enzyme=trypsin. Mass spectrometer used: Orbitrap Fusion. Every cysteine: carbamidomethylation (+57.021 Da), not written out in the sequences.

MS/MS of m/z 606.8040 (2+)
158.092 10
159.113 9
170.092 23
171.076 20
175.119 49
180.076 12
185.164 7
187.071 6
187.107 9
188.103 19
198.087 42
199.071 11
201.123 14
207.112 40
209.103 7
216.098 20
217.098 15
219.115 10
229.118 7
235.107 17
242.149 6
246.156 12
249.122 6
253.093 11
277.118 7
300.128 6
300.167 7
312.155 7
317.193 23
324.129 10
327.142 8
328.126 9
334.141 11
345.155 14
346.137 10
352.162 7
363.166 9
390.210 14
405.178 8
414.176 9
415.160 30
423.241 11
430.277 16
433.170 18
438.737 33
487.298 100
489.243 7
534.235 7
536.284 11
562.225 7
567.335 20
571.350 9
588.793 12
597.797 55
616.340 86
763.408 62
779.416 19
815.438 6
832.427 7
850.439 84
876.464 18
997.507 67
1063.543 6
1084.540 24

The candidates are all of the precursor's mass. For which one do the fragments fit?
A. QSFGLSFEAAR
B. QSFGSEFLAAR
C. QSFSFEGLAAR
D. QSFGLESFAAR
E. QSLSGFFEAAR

Option C, QSFSFEGLAAR. Matching the b and y ions to the spectrum gives 8 for A, 9 for B, 12 for C, 8 for D and 6 for E.

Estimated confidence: very high
Ion assignments: y5 487.298; y6 616.340; y8 850.439; y9 997.507; y7 763.408; parent-H2O++ 597.797; y1 175.119; b2-H2O 198.087; int SF-CO 207.112; y10 1084.540; y3 317.193; b2 216.098; a2 188.103; b4-NH3 433.170; int SF 235.107; y4 430.277; int SF-H2O 217.098; b3-H2O 345.155; y2 246.156; b2-NH3 199.071; int FEG 334.141; y1-NH3 158.092; b3-NH3 346.137; b3 363.166; y8-H2O 832.427; int FE 277.118; y3-NH3 300.167; int FE-CO 249.122; int EG 187.071; int GLA 242.149